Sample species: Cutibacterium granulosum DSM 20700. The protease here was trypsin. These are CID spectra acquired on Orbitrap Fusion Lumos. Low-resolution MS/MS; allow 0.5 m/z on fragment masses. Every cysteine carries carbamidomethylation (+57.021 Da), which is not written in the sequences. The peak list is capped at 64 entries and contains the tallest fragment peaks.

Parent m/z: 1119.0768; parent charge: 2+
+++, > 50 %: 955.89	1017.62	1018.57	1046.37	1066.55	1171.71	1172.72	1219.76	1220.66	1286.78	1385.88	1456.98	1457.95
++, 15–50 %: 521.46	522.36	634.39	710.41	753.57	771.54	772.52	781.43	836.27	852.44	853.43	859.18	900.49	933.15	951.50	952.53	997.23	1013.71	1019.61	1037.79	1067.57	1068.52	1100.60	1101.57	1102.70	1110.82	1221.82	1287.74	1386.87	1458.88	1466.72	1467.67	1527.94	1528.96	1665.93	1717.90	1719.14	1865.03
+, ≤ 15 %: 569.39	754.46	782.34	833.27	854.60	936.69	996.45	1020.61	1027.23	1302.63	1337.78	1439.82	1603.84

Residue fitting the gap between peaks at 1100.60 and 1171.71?
The match is alanine (A): gap 71.11, residue mass 71.04.

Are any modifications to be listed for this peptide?
No reportable modification.

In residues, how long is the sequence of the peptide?
20 residues long.

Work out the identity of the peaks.
521.46 -> y4+; 634.39 -> y5+ +L; 771.54 -> y6+ +H; 900.49 -> y7+ +E; 1013.71 -> y8+ +L; 1100.60 -> y9+ +S; 1171.71 -> y10+ +A; 1286.78 -> y11+ +D; 1385.88 -> y12+ +V; 1456.98 -> y13+ +A; 1527.94 -> y14+ +A; 833.27 -> y15++ +H; 955.89 -> y17++ +MN; 710.41 -> b6+; 781.43 -> b7+ +A; 852.44 -> b8+ +A; 951.50 -> b9+ +V; 1066.55 -> b10+ +D; 569.39 -> b11++ +A; 1337.78 -> b13+ +SL; 1466.72 -> b14+ +E; 1603.84 -> b15+ +H; 859.18 -> b16++ +L; 1439.82 -> y13-NH3+; 753.57 -> y6-H2O+ or a7+; 772.52 -> y6+ 13C; 782.34 -> b7+ 13C; 952.53 -> b9+ 13C; 1067.57 -> b10+ 13C; 1172.72 -> y10+ 13C; 1287.74 -> y11+ 13C; 1386.87 -> y12+ 13C; 1457.95 -> y13+ 13C; 1467.67 -> b14+ 13C

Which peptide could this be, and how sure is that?
#1 IVDMNHAAVDASLEHLFQVK (almost certain)